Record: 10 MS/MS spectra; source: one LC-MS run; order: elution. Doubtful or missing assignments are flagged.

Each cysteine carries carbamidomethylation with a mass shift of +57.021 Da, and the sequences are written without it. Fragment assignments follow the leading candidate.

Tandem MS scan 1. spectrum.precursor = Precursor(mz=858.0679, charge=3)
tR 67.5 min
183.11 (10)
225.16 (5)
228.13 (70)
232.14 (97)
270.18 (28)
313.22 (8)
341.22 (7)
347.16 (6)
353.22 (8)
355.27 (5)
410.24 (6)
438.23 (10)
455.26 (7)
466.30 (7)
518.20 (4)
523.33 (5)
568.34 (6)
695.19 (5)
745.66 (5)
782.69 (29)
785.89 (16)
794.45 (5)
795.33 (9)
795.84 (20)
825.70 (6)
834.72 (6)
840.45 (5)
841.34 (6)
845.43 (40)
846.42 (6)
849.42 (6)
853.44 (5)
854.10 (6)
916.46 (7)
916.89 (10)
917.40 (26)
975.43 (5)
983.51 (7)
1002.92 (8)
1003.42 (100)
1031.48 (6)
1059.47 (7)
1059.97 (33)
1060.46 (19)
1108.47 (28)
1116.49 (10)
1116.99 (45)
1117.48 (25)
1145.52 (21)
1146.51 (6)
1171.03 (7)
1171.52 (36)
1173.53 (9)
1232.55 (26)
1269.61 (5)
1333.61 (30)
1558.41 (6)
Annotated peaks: 228.13 is b3, 232.14 is y2, 270.18 is int(GVL), 313.22 is a4, 341.22 is b4, 347.16 is y3, 438.23 is b5-17, 455.26 is b5, 568.34 is b6, 795.33 is y13^2, 916.89 is y15^2, 983.51 is b10, 1002.92 is y17^2, 1003.42 is y8, 1059.47 is y18^2, 1116.49 is y19^2, 1171.03 is b21^2
Leading candidate: AGVLNLGDKDLSRDDYSYNEDGR (prob. 90%)
Mods: none | Error: -0.7 ppm | Protein match: Colicin I receptor (cirA, P17315) | Protein's organism: Escherichia coli | Order not shown by the fragments: A1-V3, G7-D8, K9-D10, L11-D15, Y16-E20, G22-R23

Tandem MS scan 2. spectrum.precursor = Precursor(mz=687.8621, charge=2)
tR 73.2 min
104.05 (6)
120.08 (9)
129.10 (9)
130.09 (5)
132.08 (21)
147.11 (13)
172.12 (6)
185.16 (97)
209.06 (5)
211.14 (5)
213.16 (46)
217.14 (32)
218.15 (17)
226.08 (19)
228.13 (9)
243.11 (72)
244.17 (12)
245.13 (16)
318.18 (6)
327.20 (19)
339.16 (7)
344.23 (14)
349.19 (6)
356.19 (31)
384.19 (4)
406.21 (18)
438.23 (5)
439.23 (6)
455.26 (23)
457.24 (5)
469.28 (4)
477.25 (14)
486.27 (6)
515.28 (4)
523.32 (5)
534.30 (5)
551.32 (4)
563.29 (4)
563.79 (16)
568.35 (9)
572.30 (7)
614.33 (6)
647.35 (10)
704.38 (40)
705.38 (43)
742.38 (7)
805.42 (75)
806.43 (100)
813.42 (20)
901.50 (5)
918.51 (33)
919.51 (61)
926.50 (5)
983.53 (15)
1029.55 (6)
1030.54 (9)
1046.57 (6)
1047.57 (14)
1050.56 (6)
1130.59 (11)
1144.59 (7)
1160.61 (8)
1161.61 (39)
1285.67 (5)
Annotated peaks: 104.05 is imm. M, 120.08 is imm. F, 129.10 is y1-18, 130.09 is y1-17, 147.11 is y1, 217.14 is a2, 244.17 is y2, 245.13 is b2, 486.27 is y5, 614.33 is y6, 742.38 is y7, 813.42 is y8, 926.50 is y9, 983.53 is y10, 1130.59 is y11
Leading candidate: MLFGLAQQGNAPK (prob. 90%)
Mods: none | Error: -2.1 ppm | Order not shown by the fragments: M1-L2, G9-A11
Likely also present: VINQLTGGLAGMAK (2+, m/z 686.88): 213.16 is b2, 218.15 is y2, 327.20 is b3, 349.19 is y3, 406.21 is y4, 455.26 is b4, 477.25 is y5, 568.35 is b5, 647.35 is y7, 704.38 is y8, 805.42 is y9, 918.51 is y10, 1046.57 is y11, 1160.61 is y12

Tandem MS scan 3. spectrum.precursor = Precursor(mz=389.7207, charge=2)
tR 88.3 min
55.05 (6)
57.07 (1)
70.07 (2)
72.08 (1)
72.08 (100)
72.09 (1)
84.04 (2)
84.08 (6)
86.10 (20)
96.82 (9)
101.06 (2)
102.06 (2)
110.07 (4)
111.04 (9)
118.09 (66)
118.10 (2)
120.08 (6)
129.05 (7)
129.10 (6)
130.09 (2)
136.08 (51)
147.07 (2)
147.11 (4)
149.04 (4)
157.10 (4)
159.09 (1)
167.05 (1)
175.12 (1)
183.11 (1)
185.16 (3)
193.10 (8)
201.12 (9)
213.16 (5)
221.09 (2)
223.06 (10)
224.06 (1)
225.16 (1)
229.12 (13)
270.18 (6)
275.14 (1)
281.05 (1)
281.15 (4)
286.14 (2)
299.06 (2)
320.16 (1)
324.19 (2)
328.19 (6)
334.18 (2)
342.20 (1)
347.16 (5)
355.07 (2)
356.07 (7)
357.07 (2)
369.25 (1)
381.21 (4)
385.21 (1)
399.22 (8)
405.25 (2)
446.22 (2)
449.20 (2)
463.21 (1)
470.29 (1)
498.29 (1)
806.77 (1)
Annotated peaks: 72.08 is imm. V, 84.04 is imm. E-18, 86.10 is imm. L/I, 102.06 is imm. E, 118.09 is y1, 136.08 is imm. Y, 185.16 is int(VL-28), 193.10 is int(GY-28), 201.12 is a2, 213.16 is int(VL), 221.09 is int(GY), 229.12 is b2, 270.18 is int(VLG), 281.15 is y2, 320.16 is y3-18, 324.19 is int(EVL-18), 328.19 is b3, 334.18 is int(LGY), 342.20 is int(EVL), 399.22 is int(EVLG), 470.29 is a5, 498.29 is b5
Leading candidate: VEVLGYV (prob. 80%)

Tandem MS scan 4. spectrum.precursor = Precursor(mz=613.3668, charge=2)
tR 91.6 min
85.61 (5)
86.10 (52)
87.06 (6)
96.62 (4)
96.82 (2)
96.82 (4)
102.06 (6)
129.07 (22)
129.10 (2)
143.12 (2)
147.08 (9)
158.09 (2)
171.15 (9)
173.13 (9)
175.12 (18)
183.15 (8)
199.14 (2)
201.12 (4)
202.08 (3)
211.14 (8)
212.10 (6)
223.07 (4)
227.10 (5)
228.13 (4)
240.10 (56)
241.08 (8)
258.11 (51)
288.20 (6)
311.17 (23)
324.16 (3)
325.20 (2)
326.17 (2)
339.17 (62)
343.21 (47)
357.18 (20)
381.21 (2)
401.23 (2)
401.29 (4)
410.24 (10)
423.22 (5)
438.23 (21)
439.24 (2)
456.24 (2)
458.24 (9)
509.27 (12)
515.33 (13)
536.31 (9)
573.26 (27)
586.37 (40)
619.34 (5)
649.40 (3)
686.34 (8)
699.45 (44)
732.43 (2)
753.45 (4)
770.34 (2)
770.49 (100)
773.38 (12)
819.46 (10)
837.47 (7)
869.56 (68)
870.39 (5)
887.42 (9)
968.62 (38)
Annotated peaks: 86.10 is imm. L/I, 87.06 is imm. N, 102.06 is a1, 158.09 is y1-17, 171.15 is int(VV-28), 175.12 is y1, 199.14 is int(VV), 228.13 is int(QV), 240.10 is b2-18, 241.08 is b2-17, 258.11 is b2, 288.20 is y2, 339.17 is b3-18, 357.18 is b3, 401.29 is y3, 438.23 is b4-18, 456.24 is b4, 509.27 is b5-18, 515.33 is y4, 586.37 is y5, 699.45 is y6, 753.45 is y7-17, 770.49 is y7, 869.56 is y8, 968.62 is y9
Leading candidate: EQVVALANLLR (prob. 99%)
Mods: none | Error: +0.0 ppm | Protein match: Enterobactin synthase component F (entF, Q8XBV9) | Protein's organism: Escherichia coli | Order not shown by the fragments: E1-Q2
Likely also present: IPPEVLTSLNSIDDPAR (3+, m/z 613.00): 211.14 is b2, 343.21 is y3, 458.24 is y4, 536.31 is b5, 573.26 is y5, 649.40 is b6, 686.34 is y6, 773.38 is y7, 837.47 is b8, 887.42 is y8

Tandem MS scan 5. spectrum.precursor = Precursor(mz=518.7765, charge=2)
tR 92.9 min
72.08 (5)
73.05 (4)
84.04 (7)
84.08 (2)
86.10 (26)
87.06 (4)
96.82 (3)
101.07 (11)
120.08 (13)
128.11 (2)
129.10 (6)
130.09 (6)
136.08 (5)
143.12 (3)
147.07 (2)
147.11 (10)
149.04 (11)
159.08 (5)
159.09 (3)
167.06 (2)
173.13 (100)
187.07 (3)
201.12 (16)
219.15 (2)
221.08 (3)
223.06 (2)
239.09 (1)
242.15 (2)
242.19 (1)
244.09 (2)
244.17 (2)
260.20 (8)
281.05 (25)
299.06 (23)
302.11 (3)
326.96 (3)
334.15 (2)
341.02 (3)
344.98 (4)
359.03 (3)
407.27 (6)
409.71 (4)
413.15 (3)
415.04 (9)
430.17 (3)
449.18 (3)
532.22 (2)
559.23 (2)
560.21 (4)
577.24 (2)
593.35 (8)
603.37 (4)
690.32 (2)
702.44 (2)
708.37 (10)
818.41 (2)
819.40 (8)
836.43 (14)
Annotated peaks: 84.04 is imm. Q-17, 84.08 is imm. K-17, 86.10 is imm. L/I, 101.07 is imm. Q, 120.08 is imm. F, 129.10 is y1-18, 130.09 is y1-17, 147.11 is y1, 159.09 is imm. W, 173.13 is a2, 201.12 is b2, 242.15 is int(LQ), 242.19 is y2-18, 244.09 is int(QD), 260.20 is y2, 302.11 is int(DW), 407.27 is y3, 409.71 is y6-18^2, 430.17 is int(QDW), 449.18 is int(DWF), 577.24 is int(QDWF), 593.35 is y4, 708.37 is y5, 818.41 is y6-18, 819.40 is y6-17, 836.43 is y6
Leading candidate: SLQDWFLK (prob. 99%)
Mods: none | Error: -0.5 ppm | Protein match: Cation efflux system protein CusA (cusA, Q8XBY1) | Protein's organism: Escherichia coli | Order not shown by the fragments: S1-L2

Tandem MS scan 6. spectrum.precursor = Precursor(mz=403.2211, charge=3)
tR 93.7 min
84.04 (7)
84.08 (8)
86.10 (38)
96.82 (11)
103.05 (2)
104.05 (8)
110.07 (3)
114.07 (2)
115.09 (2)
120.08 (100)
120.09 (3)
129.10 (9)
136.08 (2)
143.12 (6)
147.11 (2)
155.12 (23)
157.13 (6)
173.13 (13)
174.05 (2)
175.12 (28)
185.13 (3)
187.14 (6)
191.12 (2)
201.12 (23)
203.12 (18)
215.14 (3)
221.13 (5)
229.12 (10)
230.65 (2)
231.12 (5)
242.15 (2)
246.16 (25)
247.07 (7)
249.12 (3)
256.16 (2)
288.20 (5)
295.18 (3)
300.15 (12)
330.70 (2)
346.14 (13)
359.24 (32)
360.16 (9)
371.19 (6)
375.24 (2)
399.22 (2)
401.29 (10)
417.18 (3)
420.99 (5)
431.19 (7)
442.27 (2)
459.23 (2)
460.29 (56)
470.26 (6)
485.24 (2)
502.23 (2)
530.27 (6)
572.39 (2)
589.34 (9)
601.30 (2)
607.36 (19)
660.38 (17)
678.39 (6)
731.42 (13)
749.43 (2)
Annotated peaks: 86.10 is imm. L/I, 104.05 is imm. M, 120.08 is imm. F, 157.13 is int(LA-28), 175.12 is y1, 185.13 is int(LA), 187.14 is int(TL-28), 201.12 is int(DL-28), 203.12 is a2, 215.14 is int(TL), 221.13 is int(FT-28), 229.12 is int(DL), 230.65 is y4^2, 231.12 is b2, 246.16 is y2, 247.07 is int(MD), 249.12 is int(FT), 256.16 is int(LAA), 295.18 is y5-18^2, 300.15 is int(DLA), 330.70 is y6-18^2, 346.14 is b3, 359.24 is y3, 360.16 is int(MDL), 371.19 is int(DLAA), 431.19 is int(MDLA), 459.23 is b4, 460.29 is y4, 530.27 is b5, 589.34 is y5-18, 601.30 is b6, 607.36 is y5, 660.38 is y6-18, 678.39 is y6, 731.42 is y7-18, 749.43 is y7
Leading candidate: VMDLAAFTLAR (prob. 99%)
Mods: none | Error: -1.3 ppm | Protein match: Uridylate kinase (pyrH, P0A7F1) | Protein's organism: Escherichia coli | Order not shown by the fragments: V1-M2

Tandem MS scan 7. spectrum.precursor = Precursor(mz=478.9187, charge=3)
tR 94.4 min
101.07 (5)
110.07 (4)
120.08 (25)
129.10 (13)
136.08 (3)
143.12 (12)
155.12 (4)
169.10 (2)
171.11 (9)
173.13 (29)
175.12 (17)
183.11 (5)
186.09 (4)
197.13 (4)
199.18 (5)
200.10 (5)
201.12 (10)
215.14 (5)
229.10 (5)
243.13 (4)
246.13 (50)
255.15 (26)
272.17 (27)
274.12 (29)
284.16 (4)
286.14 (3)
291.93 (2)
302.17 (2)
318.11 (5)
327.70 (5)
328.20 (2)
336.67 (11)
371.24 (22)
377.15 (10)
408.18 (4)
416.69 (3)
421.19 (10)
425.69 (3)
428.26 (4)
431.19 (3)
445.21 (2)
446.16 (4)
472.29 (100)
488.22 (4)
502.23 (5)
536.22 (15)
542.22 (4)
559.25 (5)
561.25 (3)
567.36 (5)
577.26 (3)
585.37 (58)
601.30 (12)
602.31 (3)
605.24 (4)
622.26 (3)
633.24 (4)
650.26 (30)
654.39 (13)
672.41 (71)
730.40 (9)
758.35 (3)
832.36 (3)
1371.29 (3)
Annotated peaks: 120.08 is imm. F, 173.13 is int(IS-28), 175.12 is y1, 183.11 is int(IS-18), 197.13 is int(VP), 201.12 is int(IS), 215.14 is int(LT), 246.13 is a2, 255.15 is y2-17, 272.17 is y2, 274.12 is b2, 284.16 is int(SLT-18), 302.17 is int(SLT), 327.70 is y6-18^2, 328.20 is y6-17^2, 371.24 is y3, 377.15 is int(FDN), 421.19 is b3, 472.29 is y4, 536.22 is b4, 567.36 is y5-18, 585.37 is y5, 622.26 is a5, 633.24 is b5-17, 650.26 is b5, 654.39 is y6-18, 672.41 is y6, 832.36 is b7-18
Leading candidate: CIFDNISLTVPR (prob. 99%)
Mods: only the fixed ones | Error: +0.4 ppm | Protein match: Intermembrane phospholipid transport system ATP-binding protein MlaF (mlaF, P63388) | Protein's organism: Escherichia coli | Order not shown by the fragments: C1-I2

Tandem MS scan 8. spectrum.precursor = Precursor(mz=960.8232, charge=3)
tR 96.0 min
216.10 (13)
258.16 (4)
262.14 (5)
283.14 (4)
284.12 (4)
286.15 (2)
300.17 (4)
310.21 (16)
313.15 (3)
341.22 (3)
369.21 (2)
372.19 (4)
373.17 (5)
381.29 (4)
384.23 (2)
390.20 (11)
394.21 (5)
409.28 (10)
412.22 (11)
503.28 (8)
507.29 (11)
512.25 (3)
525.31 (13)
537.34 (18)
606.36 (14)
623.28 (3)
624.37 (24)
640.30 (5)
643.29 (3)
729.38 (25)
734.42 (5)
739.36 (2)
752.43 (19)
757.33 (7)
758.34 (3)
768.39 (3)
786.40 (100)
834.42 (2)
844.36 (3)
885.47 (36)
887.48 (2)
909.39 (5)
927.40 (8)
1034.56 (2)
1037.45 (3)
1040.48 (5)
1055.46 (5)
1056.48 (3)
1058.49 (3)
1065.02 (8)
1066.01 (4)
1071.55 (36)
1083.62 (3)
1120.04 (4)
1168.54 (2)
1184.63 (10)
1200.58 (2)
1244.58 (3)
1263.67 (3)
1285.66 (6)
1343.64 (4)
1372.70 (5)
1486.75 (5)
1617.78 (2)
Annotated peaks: 216.10 is b2, 258.16 is int(WV-28), 262.14 is y2, 283.14 is int(QPG), 284.12 is int(GPE), 286.15 is int(WV), 300.17 is int(LW), 310.21 is int(PVL), 313.15 is b3, 341.22 is int(LVQ), 372.19 is y3-18, 373.17 is y3-17, 384.23 is a4, 390.20 is y3, 394.21 is b4-18, 409.28 is int(PVLV), 412.22 is b4, 503.28 is y4, 507.29 is b5-18, 512.25 is int(PGQTGA), 525.31 is b5, 537.34 is int(PVLVQ), 606.36 is b6-18, 624.37 is b6, 729.38 is y6, 734.42 is b7-18, 752.43 is b7, 768.39 is y7-18, 786.40 is y7, 885.47 is y8, 1034.56 is b10, 1065.02 is y20^2, 1071.55 is y9, 1120.04 is y21-18^2, 1184.63 is y10, 1263.67 is b13, 1285.66 is y11, 1372.70 is y12, 1486.75 is y13, 1617.78 is y14
Leading candidate: SQPVLVQPGQTGAMNSTLWVGPEIQDK (prob. 99%)
Mods: none | Error: -0.3 ppm | Protein match: Membrane protein insertase YidC (yidC, P65625) | Protein's organism: Escherichia coli | Order not shown by the fragments: S1-Q2, P8-Q10, T11-A13, P22-E23, D26-K27

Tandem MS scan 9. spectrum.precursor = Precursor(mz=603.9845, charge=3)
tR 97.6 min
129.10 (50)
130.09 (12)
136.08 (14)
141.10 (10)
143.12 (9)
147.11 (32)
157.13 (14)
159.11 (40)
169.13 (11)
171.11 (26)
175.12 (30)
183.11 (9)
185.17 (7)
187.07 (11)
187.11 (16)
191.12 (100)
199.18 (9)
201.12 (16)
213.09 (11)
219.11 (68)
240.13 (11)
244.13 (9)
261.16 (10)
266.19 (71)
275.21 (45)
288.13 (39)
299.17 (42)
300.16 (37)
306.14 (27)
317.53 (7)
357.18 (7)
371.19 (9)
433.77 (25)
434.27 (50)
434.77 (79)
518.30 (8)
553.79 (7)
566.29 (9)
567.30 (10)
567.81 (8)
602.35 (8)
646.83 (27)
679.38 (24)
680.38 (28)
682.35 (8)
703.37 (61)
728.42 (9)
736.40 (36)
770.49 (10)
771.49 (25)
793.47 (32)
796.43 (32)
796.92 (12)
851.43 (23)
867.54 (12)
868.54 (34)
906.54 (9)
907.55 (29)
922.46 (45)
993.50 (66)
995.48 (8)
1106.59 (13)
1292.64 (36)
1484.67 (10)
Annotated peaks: 129.10 is y1-18, 130.09 is y1-17, 143.12 is int(LG-28), 147.11 is y1, 171.11 is int(LG), 187.07 is int(GE), 187.11 is y3-17^2, 191.12 is a2, 219.11 is b2, 244.13 is int(DK), 275.21 is y2, 288.13 is b3-18, 300.16 is int(LGE), 306.14 is b3, 371.19 is int(GEIA), 518.30 is b5, 553.79 is y10^2, 646.83 is y12^2, 703.37 is y13^2, 736.40 is y6, 851.43 is y7, 922.46 is y8, 993.50 is y9, 1106.59 is y10, 1292.64 is b13
Leading candidate: FASVLGEIAADFAQDKK (prob. 99%)
Mods: none | Error: +0.4 ppm | Protein match: N-methyl-L-tryptophan oxidase (solA, P58523) | Protein's organism: Escherichia coli | Order not shown by the fragments: F1-A2, G6-E7, F12-A13, Q14-D15

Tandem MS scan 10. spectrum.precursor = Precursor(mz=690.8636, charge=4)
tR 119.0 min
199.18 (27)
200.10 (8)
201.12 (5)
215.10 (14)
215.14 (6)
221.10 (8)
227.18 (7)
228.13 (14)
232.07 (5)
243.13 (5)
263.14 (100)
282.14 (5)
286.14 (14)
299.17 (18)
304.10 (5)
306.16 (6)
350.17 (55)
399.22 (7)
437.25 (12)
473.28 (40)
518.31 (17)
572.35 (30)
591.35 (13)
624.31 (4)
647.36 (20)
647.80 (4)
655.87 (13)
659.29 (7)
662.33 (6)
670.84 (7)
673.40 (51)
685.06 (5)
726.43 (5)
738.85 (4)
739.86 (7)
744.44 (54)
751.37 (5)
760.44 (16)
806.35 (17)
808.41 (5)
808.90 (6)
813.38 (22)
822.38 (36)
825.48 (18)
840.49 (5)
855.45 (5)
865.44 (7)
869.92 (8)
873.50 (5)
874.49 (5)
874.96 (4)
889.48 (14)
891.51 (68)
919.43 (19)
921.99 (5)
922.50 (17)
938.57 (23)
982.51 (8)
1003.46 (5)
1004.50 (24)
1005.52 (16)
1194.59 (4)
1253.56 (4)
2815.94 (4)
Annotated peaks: 200.10 is b2, 282.14 is b3-17, 286.14 is int(GDL), 299.17 is b3, 304.10 is int(MGD), 399.22 is int(GDLL), 437.25 is y8-18^2, 473.28 is y4, 572.35 is y5, 624.31 is b6-17, 670.84 is b12^2, 673.40 is y6, 726.43 is y7-18, 744.44 is y7, 813.38 is b15-18^2, 822.38 is b15^2, 869.92 is b16-18^2, 873.50 is y8-18, 891.51 is y8, 1194.59 is b11-17
Leading candidate: QAVVDQAKLEEEMGDLLFATVNLAR (prob. 90%)
Mods: none | Error: +3.2 ppm | Protein match: Nucleoside triphosphate pyrophosphohydrolase (mazG, P0AEY4) | Protein's organism: Escherichia coli | Order not shown by the fragments: Q1-A2, V4-E12, M13-D15, N22-R25
Likely also present: LLALREELKDELEIVMR (3+, m/z 690.73): 227.18 is b2, 306.16 is y2, 518.31 is y4, 647.36 is y5, 760.44 is y6, 825.48 is b7, 889.48 is y7, 938.57 is b8, 1004.50 is y8

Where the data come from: The sample was obtained from Escherichia coli. Recorded for this sample: strain: K-12; material: cell pellet; medium: M9 minimal medium with glucose. The proteins were cleaved with trypsin. For these measurements the instrument was Q Exactive Plus and fragmentation was done by HCD.